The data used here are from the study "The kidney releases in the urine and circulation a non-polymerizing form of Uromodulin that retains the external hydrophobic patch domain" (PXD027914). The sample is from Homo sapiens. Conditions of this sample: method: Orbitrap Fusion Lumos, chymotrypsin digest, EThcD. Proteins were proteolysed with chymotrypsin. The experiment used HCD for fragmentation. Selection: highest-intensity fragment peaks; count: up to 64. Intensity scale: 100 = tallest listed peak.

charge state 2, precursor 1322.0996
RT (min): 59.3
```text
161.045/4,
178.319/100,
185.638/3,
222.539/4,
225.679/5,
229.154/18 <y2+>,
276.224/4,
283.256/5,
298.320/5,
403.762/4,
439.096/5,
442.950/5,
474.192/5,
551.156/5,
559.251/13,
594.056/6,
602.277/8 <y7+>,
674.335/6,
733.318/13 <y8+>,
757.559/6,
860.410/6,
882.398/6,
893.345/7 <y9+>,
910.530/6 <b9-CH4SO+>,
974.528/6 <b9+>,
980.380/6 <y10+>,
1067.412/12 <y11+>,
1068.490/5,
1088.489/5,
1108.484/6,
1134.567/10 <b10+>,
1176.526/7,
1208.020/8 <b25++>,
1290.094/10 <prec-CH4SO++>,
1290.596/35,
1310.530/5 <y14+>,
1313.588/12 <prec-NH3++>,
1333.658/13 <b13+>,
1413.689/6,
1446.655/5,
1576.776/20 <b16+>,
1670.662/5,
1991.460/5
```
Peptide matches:
1) GTKIKDAM[Oxidation]IC[Carbamidomethyl]AGASGVSSC[Carbamidomethyl]MGDSGGPL | fairly confident
Mods: oxidation on M8, carbamidomethylation on C10 and carbamidomethylation on C19
Formula: C105H179N31O40S4
Error: +1.4 ppm
Explained intensity: 36%
Bond coverage: 9 of 26
Organism: Bos taurus
Order not shown by the fragments: G1-I9, A11-A13, S14-V16, G21-G25, P26-L27